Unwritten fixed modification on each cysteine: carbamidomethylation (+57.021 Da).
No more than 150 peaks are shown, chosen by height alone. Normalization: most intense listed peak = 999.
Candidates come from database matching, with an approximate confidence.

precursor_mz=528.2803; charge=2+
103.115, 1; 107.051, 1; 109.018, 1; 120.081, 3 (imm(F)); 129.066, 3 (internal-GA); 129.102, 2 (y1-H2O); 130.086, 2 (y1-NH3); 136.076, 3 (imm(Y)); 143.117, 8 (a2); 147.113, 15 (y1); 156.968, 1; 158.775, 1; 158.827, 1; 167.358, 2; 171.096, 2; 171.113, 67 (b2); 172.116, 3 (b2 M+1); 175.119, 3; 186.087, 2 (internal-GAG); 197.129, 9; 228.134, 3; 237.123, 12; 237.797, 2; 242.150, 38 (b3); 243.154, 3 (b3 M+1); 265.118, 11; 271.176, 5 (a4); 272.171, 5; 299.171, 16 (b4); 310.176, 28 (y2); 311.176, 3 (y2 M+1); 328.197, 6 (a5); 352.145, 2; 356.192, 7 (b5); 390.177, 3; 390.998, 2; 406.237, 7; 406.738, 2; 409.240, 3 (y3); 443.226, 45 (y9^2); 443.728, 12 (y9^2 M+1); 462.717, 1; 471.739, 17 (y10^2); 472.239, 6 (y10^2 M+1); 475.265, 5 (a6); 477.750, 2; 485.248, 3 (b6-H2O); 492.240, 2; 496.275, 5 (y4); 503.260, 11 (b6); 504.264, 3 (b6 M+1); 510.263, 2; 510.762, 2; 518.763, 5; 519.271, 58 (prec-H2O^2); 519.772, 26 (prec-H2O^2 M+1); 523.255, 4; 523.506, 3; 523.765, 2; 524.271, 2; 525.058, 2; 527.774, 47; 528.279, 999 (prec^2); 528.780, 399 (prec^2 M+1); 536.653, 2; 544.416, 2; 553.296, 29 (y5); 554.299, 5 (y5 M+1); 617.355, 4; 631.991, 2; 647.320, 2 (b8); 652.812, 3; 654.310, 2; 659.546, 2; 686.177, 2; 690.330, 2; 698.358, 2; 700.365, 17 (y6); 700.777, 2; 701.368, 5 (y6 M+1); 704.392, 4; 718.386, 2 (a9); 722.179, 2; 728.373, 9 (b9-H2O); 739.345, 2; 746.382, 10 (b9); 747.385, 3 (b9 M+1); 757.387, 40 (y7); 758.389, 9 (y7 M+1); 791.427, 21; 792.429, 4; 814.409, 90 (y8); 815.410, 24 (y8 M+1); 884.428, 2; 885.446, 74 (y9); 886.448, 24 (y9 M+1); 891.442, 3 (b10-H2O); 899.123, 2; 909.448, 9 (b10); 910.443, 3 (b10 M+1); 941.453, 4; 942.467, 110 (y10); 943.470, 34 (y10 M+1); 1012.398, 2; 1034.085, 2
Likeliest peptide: LGAGGFGSVYK
Probability correct: 0.99
Could also be: none close
Modified residues: none; Monoisotopic mass: 1054.5447 Da; Mass error: +1.2 ppm; Intensity explained: 91%; Stretches of unproven order: none

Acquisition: Recorded for this sample: run type: standard. Ion dissociation was performed by HCD. Source: synthetic peptides.